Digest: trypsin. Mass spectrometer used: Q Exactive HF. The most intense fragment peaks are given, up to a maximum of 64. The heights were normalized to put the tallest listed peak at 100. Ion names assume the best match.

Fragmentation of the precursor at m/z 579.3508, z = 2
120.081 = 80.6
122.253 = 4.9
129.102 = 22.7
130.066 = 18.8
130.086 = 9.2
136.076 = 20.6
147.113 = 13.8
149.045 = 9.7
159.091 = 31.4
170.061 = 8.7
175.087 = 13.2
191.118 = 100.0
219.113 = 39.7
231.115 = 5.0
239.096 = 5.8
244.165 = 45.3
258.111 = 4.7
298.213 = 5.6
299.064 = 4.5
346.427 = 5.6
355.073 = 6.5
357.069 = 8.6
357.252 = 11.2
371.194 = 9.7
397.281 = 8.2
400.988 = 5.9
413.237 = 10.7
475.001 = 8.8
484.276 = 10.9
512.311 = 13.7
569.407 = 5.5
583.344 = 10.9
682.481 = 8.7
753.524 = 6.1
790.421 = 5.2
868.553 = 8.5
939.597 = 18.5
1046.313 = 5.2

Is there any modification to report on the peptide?
Modifications to report: none.

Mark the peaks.
Imm-F = 120.08; y1-H2O = 129.10; y1-NH3 = 130.09; y1 = 147.11; a2 = 191.12; b2 = 219.11; y2 = 244.17; internal-ADA = 258.11; internal-ALL = 298.21; y3 = 357.25; internal-ADAL = 371.19; internal-ALLV = 397.28; y5 = 569.41; y6 = 682.48; y7 = 753.52; y8 = 868.55; y9 = 939.60

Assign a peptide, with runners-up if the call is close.
AFADALLVIPK (99%)